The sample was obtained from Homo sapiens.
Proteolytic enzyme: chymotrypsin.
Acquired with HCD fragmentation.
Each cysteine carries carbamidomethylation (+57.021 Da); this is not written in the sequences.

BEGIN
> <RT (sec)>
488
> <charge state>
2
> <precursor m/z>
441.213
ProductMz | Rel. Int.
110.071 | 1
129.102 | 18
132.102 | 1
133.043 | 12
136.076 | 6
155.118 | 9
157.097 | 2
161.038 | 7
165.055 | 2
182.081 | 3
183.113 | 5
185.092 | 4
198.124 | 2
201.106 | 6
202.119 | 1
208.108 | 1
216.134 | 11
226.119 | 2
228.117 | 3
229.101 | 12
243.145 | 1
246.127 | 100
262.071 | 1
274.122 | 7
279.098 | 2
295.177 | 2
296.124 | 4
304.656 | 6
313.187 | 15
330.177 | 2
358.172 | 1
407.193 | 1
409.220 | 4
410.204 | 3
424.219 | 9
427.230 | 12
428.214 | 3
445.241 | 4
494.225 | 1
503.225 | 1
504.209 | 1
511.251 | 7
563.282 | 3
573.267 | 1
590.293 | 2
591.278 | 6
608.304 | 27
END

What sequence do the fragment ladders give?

From precursor m/z 441.213 and charge 2+, the neutral mass comes to 880.411 Da.

y-ion series, C-terminus onward, starting at 19.018 (water plus a proton):
y1 182.081: +163.063 = Y
y2 296.124: +114.043 = N
y3 424.219: +128.095 = K
y4 511.251: +87.032 = S
y5 608.304: +97.053 = P
Taking the last y ion from MH+ leaves 273.11 = possibly C(+57.02) + L/I, or S + W

Combined: [273.11]PSKNY. These steps give only the mass of each gap.

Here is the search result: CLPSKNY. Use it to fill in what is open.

273.11 = C(cam)L (calculated 273.115)
Whole peptide: calculated 880.411 Da, measured 880.411.

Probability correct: 99%
Ion assignments: 133.043 [a1] | 136.076 [imm(Y)] | 157.097 [internal-PS-CO] | 182.081 [y1] | 185.092 [internal-PS] | 198.124 [internal-SK-H2O] | 216.134 [internal-SK] | 243.145 [internal-KN] | 246.127 [a2] | 274.122 [b2] | 279.098 [y2-NH3] | 295.177 [internal-PSK-H2O] | 296.124 [y2] | 304.656 [y5++] | 313.187 [internal-PSK] | 330.177 [internal-SKN] | 407.193 [y3-NH3] | 424.219 [y3] | 427.230 [internal-PSKN] | 494.225 [y4-NH3] | 511.251 [y4] | 590.293 [y5-H2O] | 591.278 [y5-NH3] | 608.304 [y5]